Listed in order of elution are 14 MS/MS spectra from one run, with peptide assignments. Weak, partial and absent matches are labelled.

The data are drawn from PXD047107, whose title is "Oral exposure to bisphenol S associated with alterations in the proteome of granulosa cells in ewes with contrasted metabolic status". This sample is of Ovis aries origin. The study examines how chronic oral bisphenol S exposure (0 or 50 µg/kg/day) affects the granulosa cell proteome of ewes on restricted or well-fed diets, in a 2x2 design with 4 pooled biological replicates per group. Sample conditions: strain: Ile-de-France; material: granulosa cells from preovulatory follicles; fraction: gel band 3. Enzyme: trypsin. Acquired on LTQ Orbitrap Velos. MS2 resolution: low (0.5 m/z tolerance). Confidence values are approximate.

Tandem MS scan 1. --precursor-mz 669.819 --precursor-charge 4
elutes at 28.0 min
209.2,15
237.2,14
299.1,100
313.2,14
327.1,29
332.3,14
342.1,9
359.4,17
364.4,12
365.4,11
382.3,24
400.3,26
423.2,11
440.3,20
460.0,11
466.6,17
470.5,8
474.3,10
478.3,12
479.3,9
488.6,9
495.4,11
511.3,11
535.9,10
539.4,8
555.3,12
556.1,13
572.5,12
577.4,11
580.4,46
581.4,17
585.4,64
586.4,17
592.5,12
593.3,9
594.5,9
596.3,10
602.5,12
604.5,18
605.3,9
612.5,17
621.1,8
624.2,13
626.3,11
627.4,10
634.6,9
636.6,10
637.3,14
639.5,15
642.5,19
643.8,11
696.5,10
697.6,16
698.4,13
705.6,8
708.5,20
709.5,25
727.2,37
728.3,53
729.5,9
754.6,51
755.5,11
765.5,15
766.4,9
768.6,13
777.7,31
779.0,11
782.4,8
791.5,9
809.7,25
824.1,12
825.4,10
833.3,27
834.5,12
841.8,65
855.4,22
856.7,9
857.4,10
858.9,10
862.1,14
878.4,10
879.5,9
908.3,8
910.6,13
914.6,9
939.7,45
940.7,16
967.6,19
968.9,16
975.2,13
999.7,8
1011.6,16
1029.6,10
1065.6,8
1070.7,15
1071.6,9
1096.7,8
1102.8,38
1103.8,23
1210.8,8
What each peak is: 478.3 b4, 580.4 y4, 581.4 y4 13C, 585.4 b10(2+), 708.5 y5, 728.3 b6, 754.6 y13(2+), 809.7 y6 or y14-H2O(2+), 855.4 b15(2+) or y22(3+), 857.4 b7, 862.1 y15(2+), 910.6 y16(2+), 967.6 y8, 975.2 y17(2+), 1096.7 y9
ID: ISYNPDEPSKPSNIESATKNYKR and a calcium ion in place of two protons (+37.947 Da), position not fixed by the fragments, good, 90%

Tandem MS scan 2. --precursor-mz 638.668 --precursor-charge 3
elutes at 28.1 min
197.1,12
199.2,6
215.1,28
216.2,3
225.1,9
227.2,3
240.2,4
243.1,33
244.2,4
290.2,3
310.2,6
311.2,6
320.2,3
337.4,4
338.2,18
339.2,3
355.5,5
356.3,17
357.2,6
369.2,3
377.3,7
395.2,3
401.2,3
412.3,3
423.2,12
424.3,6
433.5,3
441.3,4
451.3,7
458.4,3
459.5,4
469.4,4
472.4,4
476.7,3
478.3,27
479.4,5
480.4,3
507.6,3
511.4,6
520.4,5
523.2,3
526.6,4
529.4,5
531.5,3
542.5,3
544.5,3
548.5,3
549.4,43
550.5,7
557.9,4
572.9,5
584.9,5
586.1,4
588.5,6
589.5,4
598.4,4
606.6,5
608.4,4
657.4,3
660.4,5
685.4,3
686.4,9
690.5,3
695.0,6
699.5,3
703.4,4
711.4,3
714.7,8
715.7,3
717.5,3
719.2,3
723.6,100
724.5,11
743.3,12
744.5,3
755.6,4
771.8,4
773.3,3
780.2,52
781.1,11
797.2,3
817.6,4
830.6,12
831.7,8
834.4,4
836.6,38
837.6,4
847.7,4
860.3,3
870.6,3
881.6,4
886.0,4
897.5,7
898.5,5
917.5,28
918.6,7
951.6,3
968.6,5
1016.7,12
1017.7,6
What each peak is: 215.1 a2, 243.1 b2, 338.2 b3-H2O, 356.3 b3, 377.3 y3, 469.4 b4, 478.3 y4, 479.4 y4 13C, 549.4 y5, 550.5 y5 13C, 686.4 y6, 723.6 y14(2+), 743.3 y7, 744.5 y7 13C, 780.2 y15(2+), 830.6 y8, 831.7 y8 13C, 836.6 y16(2+), 917.5 y9, 918.6 y9 13C, 1016.7 y10, 1017.7 y10 13C
ID: ELLIGN[Deamidated]EKVSSGHATTTR, good, 95%

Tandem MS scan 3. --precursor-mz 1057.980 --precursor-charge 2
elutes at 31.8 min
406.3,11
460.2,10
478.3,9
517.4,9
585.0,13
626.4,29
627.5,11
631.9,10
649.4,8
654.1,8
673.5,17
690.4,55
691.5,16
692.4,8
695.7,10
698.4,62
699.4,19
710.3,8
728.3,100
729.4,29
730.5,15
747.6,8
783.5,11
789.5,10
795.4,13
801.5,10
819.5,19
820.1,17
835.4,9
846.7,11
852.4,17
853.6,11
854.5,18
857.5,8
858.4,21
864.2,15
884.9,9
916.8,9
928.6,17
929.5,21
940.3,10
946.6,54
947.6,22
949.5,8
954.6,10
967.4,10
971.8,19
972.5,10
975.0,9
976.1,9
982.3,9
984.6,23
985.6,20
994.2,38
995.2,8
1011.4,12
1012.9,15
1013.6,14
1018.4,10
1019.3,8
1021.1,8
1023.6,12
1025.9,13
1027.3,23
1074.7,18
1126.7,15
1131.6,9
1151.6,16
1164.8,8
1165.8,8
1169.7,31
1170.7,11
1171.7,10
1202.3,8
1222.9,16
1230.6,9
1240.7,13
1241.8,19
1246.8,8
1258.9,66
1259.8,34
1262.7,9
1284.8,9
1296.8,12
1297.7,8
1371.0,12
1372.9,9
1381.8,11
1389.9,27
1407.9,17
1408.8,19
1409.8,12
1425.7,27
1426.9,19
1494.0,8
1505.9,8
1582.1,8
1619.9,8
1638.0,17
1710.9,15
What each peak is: 406.3 y4, 460.2 b4-H2O, 478.3 b4, 690.4 b6, 691.5 b6 13C, 819.5 y15(2+), 857.5 b7, 929.5 y9-NH3, 946.6 y9, 947.6 y9 13C, 1074.7 y10, 1151.6 b10-H2O, 1169.7 b10, 1170.7 b10 13C, 1240.7 y12-H2O, 1258.9 y12, 1259.8 y12 13C, 1425.7 y13, 1426.9 y13 13C, 1638.0 y15
ID: ISYNPDEPSKPSNIESATK with a calcium ion in place of two protons (+37.947 Da) (unlocalised), tentative, 40%; else something unlisted, tentative, 60%

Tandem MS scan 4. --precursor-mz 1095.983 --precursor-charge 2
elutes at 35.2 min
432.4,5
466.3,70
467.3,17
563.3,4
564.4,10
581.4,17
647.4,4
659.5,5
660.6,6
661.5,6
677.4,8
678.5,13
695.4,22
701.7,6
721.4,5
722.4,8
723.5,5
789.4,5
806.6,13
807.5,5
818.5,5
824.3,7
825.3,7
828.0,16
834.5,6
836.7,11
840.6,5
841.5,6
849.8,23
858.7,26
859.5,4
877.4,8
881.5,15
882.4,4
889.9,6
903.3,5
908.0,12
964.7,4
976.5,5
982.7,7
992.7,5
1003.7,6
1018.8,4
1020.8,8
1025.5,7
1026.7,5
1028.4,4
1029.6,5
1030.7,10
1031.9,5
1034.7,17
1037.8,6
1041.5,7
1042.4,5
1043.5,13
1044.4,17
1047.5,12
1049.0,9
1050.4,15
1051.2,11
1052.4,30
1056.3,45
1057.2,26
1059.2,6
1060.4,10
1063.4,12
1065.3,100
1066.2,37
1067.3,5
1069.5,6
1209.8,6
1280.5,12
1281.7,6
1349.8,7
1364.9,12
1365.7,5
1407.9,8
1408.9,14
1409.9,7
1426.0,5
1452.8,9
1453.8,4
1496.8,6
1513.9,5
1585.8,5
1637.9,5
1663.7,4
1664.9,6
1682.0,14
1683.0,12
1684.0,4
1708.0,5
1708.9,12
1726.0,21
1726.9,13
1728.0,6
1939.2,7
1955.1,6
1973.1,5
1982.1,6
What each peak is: 466.3 y3, 467.3 y3 13C, 563.3 y4-H2O, 564.4 y4-NH3, 581.4 y4, 678.5 y5-NH3, 695.4 y5, 722.4 y12(2+), 824.3 y6, 881.5 y7, 882.4 y7 13C, 982.7 y8
ID: TSTADYASFKVTGENDKYR + a calcium ion in place of two protons (+37.947 Da) (site open), good, 90%

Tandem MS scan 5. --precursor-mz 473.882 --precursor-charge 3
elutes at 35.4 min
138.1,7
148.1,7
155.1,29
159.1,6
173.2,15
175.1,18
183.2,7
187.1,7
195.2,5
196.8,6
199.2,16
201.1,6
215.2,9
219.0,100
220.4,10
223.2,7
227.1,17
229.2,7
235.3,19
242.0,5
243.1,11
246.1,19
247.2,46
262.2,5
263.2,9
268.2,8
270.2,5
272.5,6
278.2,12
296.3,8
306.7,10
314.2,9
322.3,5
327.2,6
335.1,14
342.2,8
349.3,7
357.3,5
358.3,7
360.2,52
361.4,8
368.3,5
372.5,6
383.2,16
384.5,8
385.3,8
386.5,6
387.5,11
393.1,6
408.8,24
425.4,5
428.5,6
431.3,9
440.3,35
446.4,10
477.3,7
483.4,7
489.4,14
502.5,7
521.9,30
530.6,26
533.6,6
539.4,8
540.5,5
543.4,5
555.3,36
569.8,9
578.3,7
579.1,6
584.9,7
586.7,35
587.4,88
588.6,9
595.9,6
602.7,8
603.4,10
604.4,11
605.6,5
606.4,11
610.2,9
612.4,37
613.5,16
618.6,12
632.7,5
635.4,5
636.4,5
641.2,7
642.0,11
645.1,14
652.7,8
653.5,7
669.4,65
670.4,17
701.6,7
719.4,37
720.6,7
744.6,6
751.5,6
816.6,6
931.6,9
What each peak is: 175.1 y1, 219.0 a2, 246.1 y2, 247.2 b2, 278.2 y5(2+), 306.7 y6(2+), 335.1 y7(2+), 342.2 b3-H2O, 360.2 b3, 361.4 b3 13C, 383.2 y3, 408.8 y8(2+), 440.3 y4, 489.4 b4, 530.6 y10(2+), 555.3 y5, 587.4 y11(2+), 604.4 b5, 605.6 b5 13C, 612.4 y6, 613.5 y6 13C, 669.4 y7, 670.4 y7 13C, 751.5 b6, 816.6 y8, 931.6 y9
ID: M[Oxidation]VLEN[Deamidated]FGGDGHAR, good, 95%

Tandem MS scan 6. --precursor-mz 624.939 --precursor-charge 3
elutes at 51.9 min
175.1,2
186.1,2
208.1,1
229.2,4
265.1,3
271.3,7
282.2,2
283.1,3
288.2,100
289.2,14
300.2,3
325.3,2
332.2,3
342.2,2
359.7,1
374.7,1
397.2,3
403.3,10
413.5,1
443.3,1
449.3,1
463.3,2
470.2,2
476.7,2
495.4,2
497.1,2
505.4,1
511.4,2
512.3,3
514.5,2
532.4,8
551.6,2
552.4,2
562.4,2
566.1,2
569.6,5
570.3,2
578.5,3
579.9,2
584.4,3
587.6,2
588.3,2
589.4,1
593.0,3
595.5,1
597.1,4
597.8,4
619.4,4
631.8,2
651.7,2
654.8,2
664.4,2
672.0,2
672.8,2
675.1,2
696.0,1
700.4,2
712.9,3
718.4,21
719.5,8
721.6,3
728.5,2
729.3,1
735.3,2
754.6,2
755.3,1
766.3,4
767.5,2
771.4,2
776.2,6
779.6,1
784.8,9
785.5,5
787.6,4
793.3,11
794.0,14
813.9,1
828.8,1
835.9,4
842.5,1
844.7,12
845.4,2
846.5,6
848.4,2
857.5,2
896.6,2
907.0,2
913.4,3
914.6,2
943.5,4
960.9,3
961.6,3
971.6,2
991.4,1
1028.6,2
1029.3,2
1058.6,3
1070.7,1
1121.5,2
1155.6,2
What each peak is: 271.3 y2-NH3, 283.1 b3-NH3, 288.2 y2, 300.2 b3, 397.2 b4-NH3, 403.3 y3, 532.4 y4, 718.4 y6, 719.5 y6 13C, 766.3 b7, 767.5 b7 13C, 784.8 b14-H2O(2+) or b14-NH3(2+), 787.6 y13(2+), 793.3 b14(2+), 844.7 y14(2+), 846.5 y7, 913.4 b8, 914.6 b8 13C, 943.5 y8-NH3
ID: ANNNDNTFNQVSEDLR and a sodium ion in place of a proton (+21.982 Da), position not fixed by the fragments, good, 90%

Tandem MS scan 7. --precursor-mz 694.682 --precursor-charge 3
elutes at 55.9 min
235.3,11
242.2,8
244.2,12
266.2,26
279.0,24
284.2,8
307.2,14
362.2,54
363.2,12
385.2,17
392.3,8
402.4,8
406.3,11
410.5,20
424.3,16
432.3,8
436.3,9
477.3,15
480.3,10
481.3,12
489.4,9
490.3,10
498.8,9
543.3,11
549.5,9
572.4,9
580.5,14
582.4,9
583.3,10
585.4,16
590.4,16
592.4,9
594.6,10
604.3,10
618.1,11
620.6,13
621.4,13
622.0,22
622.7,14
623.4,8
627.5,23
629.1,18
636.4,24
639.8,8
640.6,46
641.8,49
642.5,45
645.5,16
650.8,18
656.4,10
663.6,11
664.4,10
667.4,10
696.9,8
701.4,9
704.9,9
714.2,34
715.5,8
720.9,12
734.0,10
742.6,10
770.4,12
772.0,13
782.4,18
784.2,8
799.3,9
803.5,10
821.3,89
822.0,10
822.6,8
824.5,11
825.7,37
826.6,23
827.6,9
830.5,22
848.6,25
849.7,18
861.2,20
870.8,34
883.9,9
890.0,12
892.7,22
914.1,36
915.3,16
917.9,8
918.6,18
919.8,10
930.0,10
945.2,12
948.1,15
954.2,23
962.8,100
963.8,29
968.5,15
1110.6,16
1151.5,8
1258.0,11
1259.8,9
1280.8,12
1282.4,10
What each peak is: no assignments
ID: not identified

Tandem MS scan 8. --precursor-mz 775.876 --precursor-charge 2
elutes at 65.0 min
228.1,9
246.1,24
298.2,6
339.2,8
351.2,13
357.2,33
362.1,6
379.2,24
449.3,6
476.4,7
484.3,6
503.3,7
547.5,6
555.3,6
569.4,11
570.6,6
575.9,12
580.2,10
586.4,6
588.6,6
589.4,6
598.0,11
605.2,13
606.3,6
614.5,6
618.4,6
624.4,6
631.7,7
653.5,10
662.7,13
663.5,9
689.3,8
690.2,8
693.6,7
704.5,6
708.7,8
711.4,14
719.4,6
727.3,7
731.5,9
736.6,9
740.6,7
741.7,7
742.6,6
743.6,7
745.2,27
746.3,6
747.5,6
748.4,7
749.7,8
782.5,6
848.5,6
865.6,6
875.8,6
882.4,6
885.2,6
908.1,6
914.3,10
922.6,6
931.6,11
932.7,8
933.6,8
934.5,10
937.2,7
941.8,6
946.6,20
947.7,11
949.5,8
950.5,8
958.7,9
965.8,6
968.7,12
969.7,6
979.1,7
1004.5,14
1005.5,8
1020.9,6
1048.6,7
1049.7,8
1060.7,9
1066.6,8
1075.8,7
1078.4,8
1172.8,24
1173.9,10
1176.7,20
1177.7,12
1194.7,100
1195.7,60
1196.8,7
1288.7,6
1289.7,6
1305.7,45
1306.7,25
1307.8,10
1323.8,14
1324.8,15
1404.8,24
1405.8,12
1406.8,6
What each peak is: 228.1 b2, 246.1 y2, 351.2 a3, 357.2 y3-H2O, 362.1 b3-NH3, 379.2 b3, 547.5 y5, 605.2 b5, 606.3 b5 13C, 618.4 y6, 662.7 y12(2+), 946.6 y9, 947.7 y9 13C, 1004.5 b9, 1005.5 b9 13C, 1172.8 y11, 1173.9 y11 13C, 1176.7 b11, 1177.7 b11 13C, 1288.7 b12-NH3, 1289.7 b12-NH3 13C, 1305.7 b12, 1306.7 b12 13C, 1323.8 y12, 1404.8 b13, 1405.8 b13 13C
ID: NLEPEWAAAATEVK, carrying a sodium ion in place of a proton (+21.982 Da) at an undetermined site, good, 90%

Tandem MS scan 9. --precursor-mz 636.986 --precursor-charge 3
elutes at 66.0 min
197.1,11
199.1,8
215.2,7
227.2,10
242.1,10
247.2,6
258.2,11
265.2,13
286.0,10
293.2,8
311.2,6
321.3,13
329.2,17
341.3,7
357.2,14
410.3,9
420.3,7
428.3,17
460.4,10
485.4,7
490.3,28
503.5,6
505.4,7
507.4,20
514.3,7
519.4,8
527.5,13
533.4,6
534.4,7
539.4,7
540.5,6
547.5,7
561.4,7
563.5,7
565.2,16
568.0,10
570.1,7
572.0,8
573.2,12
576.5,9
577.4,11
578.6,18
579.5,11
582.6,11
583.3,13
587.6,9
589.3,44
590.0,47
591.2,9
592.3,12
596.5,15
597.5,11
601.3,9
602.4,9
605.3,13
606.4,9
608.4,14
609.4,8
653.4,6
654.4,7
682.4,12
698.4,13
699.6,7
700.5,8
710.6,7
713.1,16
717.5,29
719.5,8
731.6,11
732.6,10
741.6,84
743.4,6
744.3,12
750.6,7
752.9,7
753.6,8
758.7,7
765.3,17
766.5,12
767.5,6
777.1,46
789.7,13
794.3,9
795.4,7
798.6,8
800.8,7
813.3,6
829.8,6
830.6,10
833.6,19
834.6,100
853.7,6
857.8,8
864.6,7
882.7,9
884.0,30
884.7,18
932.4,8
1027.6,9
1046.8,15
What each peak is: 242.1 b3, 357.2 b4, 410.3 b5-H2O, 428.3 b5, 485.4 b6, 490.3 y5, 589.3 y6, 590.0 y11(2+), 710.6 b14(2+), 713.1 y13(2+), 717.5 y7, 741.6 y14(2+), 777.1 y15(2+), 830.6 y8, 834.6 y16(2+), 884.0 y17(2+)
ID: AAVDAGFVPNDLQVGQTGK, carrying a sodium ion in place of a proton (+21.982 Da) at an undetermined site, good, 90%

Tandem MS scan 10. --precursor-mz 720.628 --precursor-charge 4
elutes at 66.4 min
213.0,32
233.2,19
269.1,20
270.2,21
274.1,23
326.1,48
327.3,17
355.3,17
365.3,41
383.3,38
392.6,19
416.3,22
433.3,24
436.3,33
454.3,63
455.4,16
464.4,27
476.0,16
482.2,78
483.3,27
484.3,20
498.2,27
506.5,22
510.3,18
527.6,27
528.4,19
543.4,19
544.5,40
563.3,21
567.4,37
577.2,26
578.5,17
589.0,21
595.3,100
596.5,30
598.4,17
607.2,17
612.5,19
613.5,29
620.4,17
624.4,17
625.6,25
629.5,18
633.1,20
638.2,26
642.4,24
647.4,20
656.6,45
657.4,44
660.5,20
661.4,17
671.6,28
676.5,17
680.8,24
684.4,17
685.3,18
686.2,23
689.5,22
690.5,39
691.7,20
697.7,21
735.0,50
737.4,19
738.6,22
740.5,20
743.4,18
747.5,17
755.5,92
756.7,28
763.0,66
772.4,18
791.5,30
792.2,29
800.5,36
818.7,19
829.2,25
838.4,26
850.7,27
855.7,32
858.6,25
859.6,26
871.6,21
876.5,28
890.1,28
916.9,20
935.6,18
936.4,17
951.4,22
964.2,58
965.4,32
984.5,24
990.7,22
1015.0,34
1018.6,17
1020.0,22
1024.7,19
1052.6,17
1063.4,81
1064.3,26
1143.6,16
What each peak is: 213.0 b2, 274.1 y2, 326.1 b3, 383.3 b4, 482.2 b5, 483.3 b5 13C, 510.3 y4-NH3, 595.3 b6, 596.5 b6 13C, 613.5 y10(2+), 656.6 y5, 735.0 y12(2+), 737.4 b7-H2O, 791.5 y13(2+), 855.7 y14(2+), 964.2 y16(2+), 984.5 b18(2+), 1015.0 y17(2+), 1063.4 y18(2+)
ID: PDLGVLC[Carbamidomethyl]PTGC[Carbamidomethyl]QLQDTLVKQERPVR, firm, 99%

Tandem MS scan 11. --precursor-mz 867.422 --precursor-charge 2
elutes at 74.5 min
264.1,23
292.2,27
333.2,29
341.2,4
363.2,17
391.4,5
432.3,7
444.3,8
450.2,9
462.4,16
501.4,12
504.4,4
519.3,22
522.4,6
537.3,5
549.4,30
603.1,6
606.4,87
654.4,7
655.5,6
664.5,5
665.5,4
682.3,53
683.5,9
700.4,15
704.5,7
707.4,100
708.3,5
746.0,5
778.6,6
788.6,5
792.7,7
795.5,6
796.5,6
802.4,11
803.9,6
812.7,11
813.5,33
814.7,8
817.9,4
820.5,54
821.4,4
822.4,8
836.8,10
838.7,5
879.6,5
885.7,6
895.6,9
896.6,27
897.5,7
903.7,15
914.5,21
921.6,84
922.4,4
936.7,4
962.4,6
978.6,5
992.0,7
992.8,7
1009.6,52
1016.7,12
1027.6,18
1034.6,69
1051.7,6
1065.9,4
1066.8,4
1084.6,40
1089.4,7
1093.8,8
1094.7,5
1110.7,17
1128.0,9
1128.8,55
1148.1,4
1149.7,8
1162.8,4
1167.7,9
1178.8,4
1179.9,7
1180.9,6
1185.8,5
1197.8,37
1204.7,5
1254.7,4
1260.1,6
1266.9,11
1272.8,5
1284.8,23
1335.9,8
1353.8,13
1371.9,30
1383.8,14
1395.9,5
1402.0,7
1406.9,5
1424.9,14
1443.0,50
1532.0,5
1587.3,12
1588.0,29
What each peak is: 264.1 a2, 292.2 b2, 333.2 y2, 363.2 b3, 432.3 b4-H2O, 444.3 y3-H2O, 450.2 b4, 462.4 y3, 519.3 b5-H2O, 537.3 b5, 549.4 y4, 606.4 y5, 682.3 b6-H2O, 683.5 b6-H2O 13C, 700.4 b6, 707.4 y6, 708.3 y6 13C, 795.5 b7-H2O, 802.4 y7-H2O, 813.5 b7, 814.7 b7 13C, 820.5 y7, 821.4 y7 13C, 896.6 b8-H2O, 897.5 b8-H2O 13C, 914.5 b8, 921.6 y8, 1009.6 b9-H2O, 1016.7 y9-H2O, 1027.6 b9, 1034.6 y9, 1110.7 b10-H2O, 1128.8 b10, 1167.7 b11-H2O, 1185.8 b11, 1197.8 y10, 1254.7 b12-H2O, 1272.8 b12, 1284.8 y11, 1353.8 y12-H2O, 1371.9 y12, 1383.8 b13-H2O, 1443.0 y13
ID: [Carbamidomethyl]-YAASSYLTLTGSEWK, fair, 70%; else something unlisted, speculative, 30%

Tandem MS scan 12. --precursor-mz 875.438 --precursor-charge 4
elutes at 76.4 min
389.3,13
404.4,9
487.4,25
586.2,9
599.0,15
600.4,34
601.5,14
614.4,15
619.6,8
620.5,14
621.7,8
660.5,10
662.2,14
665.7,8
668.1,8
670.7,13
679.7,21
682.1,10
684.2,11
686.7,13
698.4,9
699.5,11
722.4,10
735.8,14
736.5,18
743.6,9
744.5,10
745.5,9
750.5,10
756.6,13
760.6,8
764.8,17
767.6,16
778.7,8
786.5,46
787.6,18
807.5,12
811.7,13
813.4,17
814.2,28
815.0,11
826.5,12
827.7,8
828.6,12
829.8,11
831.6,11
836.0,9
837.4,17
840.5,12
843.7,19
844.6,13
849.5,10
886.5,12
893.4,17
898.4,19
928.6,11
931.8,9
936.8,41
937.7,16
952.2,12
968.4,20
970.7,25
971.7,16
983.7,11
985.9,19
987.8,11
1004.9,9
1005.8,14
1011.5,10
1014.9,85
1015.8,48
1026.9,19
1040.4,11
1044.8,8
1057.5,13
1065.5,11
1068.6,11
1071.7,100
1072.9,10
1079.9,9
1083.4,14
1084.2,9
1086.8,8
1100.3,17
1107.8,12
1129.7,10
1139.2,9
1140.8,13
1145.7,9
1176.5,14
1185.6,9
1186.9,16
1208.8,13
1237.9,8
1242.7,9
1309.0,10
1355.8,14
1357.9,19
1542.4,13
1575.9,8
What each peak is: 487.4 y4, 600.4 y5, 601.5 y5 13C, 614.4 b5, 786.5 y6, 787.6 y6 13C, 814.2 b14(2+), 840.5 y7-NH3, 936.8 y16(2+), 970.7 y8, 971.7 y8 13C, 1014.9 y18(2+), 1107.8 y9, 1145.7 b20(2+), 1208.8 y10, 1355.8 y11
ID: AEEFHKLNC[Carbamidomethyl]EVLGVSVDSQFTHLAWINTPR selected as M+1, fair, 80%; else AEEFHKLNC[Carbamidomethyl]EVLGVSVDSQ[Deamidated]FTHLAWINTPR, speculative, 15%

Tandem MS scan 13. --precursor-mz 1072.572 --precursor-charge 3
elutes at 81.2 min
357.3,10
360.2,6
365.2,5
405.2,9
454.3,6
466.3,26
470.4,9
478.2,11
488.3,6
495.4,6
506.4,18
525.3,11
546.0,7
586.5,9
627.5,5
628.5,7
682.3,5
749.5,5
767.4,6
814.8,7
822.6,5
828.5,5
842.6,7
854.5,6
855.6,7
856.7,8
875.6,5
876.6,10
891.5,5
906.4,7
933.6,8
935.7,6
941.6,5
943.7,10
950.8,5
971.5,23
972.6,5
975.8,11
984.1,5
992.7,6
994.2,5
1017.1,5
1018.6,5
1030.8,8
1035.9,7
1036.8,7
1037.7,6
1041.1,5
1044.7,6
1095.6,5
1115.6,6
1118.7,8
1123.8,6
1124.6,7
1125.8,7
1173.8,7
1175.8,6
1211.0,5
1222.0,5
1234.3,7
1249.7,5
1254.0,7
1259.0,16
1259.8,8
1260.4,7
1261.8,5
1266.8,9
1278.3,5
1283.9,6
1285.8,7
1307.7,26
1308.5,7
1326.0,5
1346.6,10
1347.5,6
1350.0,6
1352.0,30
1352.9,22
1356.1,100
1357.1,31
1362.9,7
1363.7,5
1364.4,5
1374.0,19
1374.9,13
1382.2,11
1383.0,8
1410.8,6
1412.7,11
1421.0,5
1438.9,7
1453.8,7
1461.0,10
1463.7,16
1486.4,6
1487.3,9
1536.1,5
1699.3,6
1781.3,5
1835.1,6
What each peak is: 357.3 y3, 365.2 a3, 454.3 y4, 506.4 b4, 525.3 y5, 854.5 y8, 856.7 b8, 1259.0 y25(2+), 1307.7 y26(2+), 1346.6 b26(2+) or y27-H2O(2+), 1352.0 y13, 1352.9 y13 13C, 1356.1 y27(2+), 1382.2 b27(2+), 1412.7 y28(2+), 1438.9 y14
ID: KYTLPPGVDPTLVSSSLSPEGTLTVEAPLPK plus a sodium ion in place of a proton (+21.982 Da), site not determined, good, 90%

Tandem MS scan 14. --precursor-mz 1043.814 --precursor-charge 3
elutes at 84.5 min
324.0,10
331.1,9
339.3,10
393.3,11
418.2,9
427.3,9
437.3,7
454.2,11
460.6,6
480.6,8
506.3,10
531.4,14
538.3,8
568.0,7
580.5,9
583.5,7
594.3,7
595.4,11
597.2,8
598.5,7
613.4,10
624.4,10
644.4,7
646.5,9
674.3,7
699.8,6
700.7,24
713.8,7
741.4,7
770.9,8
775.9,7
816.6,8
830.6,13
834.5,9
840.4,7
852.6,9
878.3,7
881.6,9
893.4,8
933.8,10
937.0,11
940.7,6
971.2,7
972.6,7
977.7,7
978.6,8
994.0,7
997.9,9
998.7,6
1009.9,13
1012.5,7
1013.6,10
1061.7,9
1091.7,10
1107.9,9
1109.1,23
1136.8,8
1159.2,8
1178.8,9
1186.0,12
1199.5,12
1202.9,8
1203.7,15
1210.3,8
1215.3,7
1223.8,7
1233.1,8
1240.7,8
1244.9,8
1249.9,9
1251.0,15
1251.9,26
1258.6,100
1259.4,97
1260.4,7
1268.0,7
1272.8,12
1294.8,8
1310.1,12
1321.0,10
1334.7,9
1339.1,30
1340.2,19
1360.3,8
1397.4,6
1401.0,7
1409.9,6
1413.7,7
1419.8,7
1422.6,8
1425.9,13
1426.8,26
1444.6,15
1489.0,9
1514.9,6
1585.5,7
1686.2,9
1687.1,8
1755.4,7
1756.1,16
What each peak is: no assignments
ID: no peptide assigned